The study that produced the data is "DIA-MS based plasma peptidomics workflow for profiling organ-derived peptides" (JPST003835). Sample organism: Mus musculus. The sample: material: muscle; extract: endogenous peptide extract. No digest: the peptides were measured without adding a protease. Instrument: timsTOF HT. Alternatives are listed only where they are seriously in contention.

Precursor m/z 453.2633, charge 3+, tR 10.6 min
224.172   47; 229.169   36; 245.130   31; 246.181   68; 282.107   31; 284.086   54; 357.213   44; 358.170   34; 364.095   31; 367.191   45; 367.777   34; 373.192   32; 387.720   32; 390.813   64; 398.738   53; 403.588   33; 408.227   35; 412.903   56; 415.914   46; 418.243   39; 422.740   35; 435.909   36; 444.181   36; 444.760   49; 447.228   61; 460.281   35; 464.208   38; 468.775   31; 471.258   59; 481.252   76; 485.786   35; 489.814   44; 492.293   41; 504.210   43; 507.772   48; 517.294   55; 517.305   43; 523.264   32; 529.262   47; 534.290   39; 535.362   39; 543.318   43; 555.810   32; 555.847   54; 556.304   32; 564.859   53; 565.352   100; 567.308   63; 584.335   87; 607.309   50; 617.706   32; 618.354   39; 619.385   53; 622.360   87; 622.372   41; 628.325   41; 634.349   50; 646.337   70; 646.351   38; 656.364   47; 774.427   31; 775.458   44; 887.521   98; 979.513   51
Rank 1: NDKLIKEGDVVK
Confidence: confident, 99%
Competing matches: none found
PTMs: none
Mass error: +5.0 ppm
Intensity explained: 30%
Backbone bonds with an ion: 9 of 11
From protein: ATP synthase F(1) complex subunit alpha, mitochondrial (Atp5f1a, Q03265)
Protein positions: 121-132
Organism: Mus musculus
Observed mass: 1356.768 Da
Residues the ladder does not order: D9-V10, V11-K12
Identified fragments:
224.172   47 ?; 229.169   36 ?; 245.130   31 ?; 246.181   68 y2; 282.107   31 ?; 284.086   54 ?; 357.213   44 internal-DKL; 358.170   34 b3; 364.095   31 ?; 367.191   45 ?; 367.777   34 ?; 373.192   32 ?; 387.720   32 y7²⁺; 390.813   64 ?; 398.738   53 ?; 403.588   33 ?; 408.227   35 ?; 412.903   56 ?; 415.914   46 ?; 418.243   39 ?; 422.740   35 ?; 435.909   36 ?; 444.181   36 ?; 444.760   49 ?; 447.228   61 ?; 460.281   35 y4; 464.208   38 ?; 468.775   31 ?; 471.258   59 b4; 481.252   76 ?; 485.786   35 ?; 489.814   44 ?; 492.293   41 y9-NH3²⁺; 504.210   43 ?; 507.772   48 ?; 517.294   55 y5; 517.305   43 ?; 523.264   32 ?; 529.262   47 ?; 534.290   39 ?; 535.362   39 ?; 543.318   43 ?; 555.810   32 ?; 555.847   54 y10-H2O²⁺; 556.304   32 ?; 564.859   53 y10²⁺; 565.352   100 ?; 567.308   63 b5-NH3; 584.335   87 b5; 607.309   50 ?; 617.706   32 ?; 618.354   39 ?; 619.385   53 ?; 622.360   87 ?; 622.372   41 y11²⁺; 628.325   41 y6-H2O; 634.349   50 ?; 646.337   70 y6; 646.351   38 ?; 656.364   47 ?; 774.427   31 y7; 775.458   44 ?; 887.521   98 y8; 979.513   51 ?